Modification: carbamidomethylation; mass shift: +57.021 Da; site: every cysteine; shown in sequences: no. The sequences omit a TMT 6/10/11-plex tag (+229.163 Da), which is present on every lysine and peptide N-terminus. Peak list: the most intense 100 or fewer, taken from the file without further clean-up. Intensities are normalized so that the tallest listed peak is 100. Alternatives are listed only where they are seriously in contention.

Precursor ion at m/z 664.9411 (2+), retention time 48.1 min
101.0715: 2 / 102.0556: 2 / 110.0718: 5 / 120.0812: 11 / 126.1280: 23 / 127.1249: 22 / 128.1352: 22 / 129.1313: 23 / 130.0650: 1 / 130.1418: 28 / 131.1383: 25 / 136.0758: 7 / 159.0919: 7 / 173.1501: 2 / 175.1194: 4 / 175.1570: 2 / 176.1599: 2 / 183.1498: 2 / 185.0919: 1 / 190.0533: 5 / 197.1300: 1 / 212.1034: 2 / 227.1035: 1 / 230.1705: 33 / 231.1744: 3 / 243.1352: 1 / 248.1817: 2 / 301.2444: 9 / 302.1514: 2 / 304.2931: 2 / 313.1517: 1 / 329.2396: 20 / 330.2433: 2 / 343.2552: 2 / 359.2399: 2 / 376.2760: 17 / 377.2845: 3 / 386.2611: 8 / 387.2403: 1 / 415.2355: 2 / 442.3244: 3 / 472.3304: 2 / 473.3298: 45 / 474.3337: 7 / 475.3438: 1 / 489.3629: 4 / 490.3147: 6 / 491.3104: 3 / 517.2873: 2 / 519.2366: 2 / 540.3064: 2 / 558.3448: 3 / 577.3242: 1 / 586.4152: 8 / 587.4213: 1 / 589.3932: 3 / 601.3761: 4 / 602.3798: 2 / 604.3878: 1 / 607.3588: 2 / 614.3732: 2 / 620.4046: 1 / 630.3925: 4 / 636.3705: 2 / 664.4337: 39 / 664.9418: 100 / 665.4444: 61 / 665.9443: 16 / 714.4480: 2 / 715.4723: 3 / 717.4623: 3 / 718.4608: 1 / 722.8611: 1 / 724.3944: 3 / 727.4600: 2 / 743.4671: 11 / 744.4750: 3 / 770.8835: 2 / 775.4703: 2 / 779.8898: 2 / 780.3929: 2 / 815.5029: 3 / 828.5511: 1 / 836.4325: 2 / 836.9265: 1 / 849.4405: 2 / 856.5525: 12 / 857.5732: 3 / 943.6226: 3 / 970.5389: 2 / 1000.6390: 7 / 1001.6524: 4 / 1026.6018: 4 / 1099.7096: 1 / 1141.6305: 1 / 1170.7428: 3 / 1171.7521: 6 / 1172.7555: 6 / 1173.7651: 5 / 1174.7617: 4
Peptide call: VGPFIIPK
How sure: 0.98
Formula: C60[13C]8H111N11[15N]2O13 | Explained intensity: 71% | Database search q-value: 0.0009 | Protein: Cytochrome P450 20A1 (Cyp20a1, Q6P7D4) | Residues: 353-360 | Species: Rattus norvegicus | Observed mass: 1327.868 Da | Stretches of unproven order: P3-I5
Peak assignments:
- 120.0812: imm. F
- 126.1280: reporter ion
- 127.1249: reporter ion
- 128.1352: reporter ion
- 129.1313: reporter ion
- 130.1418: reporter ion
- 131.1383: reporter ion
- 230.1705: cleaved tag
- 231.1744: cleaved tag M+1
- 301.2444: a1
- 302.1514: internal-GPF
- 329.2396: b1
- 330.2433: b1 M+1
- 376.2760: y1
- 386.2611: b2
- 415.2355: internal-GPFI
- 473.3298: y2
- 474.3337: y2 M+1
- 586.4152: y3
- 587.4213: y3 M+1
- 664.9418: p²⁺
- 665.4444: p²⁺ M+1
- 665.9443: p²⁺ M+2
- 715.4723: a5
- 743.4671: b5
- 744.4750: b5 M+1
- 828.5511: a6
- 856.5525: b6
- 943.6226: y6
- 1000.6390: y7

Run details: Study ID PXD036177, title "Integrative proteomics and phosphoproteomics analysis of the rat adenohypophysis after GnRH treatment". Organism: Rattus norvegicus. Recorded for this sample: material: adenohypophysis; multiplexed conditions: negative control and GnRH (gonadorelin) treated. Digestion was done with trypsin. Instrument: Q Exactive HF (fragmentation by HCD).